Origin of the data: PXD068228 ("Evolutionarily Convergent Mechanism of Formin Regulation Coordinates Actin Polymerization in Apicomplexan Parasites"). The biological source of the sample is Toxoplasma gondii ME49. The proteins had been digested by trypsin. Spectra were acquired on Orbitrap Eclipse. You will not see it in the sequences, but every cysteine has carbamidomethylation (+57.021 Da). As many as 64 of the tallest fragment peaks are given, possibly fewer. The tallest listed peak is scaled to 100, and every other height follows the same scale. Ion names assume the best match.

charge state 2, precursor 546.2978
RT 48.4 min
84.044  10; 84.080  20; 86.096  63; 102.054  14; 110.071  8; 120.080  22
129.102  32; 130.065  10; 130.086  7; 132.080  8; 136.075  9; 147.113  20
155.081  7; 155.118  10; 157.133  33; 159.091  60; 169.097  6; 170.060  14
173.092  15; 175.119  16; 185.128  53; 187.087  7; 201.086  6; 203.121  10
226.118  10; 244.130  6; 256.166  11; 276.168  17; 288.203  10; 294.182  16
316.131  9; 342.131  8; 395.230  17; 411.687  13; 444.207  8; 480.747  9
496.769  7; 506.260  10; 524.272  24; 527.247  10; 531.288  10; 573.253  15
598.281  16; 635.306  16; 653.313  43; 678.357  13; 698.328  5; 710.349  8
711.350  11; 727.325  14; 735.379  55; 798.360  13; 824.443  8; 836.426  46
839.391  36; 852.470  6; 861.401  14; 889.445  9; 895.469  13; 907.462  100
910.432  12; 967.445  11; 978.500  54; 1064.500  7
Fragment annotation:
84.044 → E-H2O immonium
86.096 → L/I immonium
102.054 → E immonium
120.080 → F immonium
155.081 → internal AT-H2O
157.133 → a2
173.092 → internal AT
175.119 → y1
185.128 → b2
226.118 → internal AAT-H2O
244.130 → internal AAT
256.166 → b3
288.203 → y2
480.747 → y9-H2O++
531.288 → y4
678.357 → y5
735.379 → y6
836.426 → y7
889.445 → y8-H2O
907.462 → y8
978.500 → y9
Proposed peptide: IAATGFNELR
Confidence: high, 99%
Modifications: none; Calculated mass: 1090.5771 Da; Backbone bonds with an ion: 8 of 9; Protein match: ABC transporter ATM1 (TGME49_269000, S8EXU2); Measured neutral mass: 1090.581 Da